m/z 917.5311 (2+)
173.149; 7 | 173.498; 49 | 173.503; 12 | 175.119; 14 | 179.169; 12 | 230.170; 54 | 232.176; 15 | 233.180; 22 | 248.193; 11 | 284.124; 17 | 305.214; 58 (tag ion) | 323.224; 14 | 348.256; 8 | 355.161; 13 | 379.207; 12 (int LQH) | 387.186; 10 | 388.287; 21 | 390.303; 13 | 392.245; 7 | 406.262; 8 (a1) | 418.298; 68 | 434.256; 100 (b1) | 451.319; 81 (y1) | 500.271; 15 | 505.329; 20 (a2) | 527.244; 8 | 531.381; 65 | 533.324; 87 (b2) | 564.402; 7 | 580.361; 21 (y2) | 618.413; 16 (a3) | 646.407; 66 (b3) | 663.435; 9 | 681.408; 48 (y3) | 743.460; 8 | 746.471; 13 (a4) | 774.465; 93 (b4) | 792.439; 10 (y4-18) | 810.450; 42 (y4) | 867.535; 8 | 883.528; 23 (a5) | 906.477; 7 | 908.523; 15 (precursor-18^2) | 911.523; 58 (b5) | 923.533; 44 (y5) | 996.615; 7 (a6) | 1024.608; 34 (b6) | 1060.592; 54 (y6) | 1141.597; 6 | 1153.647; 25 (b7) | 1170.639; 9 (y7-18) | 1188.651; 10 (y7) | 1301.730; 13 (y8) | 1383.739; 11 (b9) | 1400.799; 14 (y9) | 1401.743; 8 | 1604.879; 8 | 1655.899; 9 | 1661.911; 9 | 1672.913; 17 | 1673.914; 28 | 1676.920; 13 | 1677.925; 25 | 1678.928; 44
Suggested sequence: (+304.21)-EVLQHLETEK(+304.21) (confidence 0.99)
Molecular formula: C69[13C]14H138N16[15N]4O25; Theoretical neutral mass: 1833.0493 Da; Intensity explained: 60%; Protein match: Geranylgeranyl transferase type-2 subunit alpha (Rabggta, Q08602); Residues the ladder does not order: none

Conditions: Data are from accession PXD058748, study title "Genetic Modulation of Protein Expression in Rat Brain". This one is from Rattus norvegicus. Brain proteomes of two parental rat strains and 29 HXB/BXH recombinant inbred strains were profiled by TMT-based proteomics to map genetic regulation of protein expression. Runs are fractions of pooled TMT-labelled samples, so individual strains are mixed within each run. Digestion protease: trypsin. Mass spectrometer Orbitrap Fusion, fragmentation HCD.